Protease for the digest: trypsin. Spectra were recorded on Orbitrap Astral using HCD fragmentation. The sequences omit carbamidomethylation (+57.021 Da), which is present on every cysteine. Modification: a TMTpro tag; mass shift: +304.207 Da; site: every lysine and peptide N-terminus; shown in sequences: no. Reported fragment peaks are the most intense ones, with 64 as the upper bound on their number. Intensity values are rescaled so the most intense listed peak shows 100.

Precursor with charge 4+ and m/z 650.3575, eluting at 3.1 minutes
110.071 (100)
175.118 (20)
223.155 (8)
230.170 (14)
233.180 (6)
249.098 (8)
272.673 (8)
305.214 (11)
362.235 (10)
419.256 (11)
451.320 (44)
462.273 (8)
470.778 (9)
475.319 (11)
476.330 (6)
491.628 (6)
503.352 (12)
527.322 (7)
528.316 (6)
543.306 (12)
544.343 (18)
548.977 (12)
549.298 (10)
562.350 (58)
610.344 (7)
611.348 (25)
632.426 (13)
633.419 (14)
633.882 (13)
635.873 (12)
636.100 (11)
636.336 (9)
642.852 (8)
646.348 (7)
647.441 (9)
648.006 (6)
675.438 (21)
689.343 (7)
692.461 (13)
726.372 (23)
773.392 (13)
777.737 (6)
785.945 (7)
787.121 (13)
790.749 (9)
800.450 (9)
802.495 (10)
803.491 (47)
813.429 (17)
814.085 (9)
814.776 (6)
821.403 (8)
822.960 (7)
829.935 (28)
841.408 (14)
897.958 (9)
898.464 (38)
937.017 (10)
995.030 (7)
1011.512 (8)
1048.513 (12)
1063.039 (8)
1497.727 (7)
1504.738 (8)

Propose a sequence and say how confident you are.
1) GLSLQHIGRPHSGIDDCK - high, 99%

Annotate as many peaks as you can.
451.320 is y(1) | 611.348 is y(2) | 726.372 is y(3) | 841.408 is y(4) | 1011.512 is y(6) | 773.392 is y(11)(2+) | 829.935 is y(12)(2+) | 898.464 is y(13)(2+) | 362.235 is b(1) | 475.319 is b(2) | 562.350 is b(3) | 675.438 is b(4) | 803.491 is b(5) | 470.778 is b(6)(2+) | 527.322 is b(7)(2+) | 633.882 is b(9)(2+) | 822.960 is b(13)(2+) | 548.977 is b(13)(3+) | 937.017 is b(15)(2+) | 544.343 is b(3)-H2O | 462.273 is b(6)-NH3(2+) | 785.945 is b(12)-NH3(2+) | 647.441 is a(4) | 110.071 is imm(H) | 305.214 is intact tag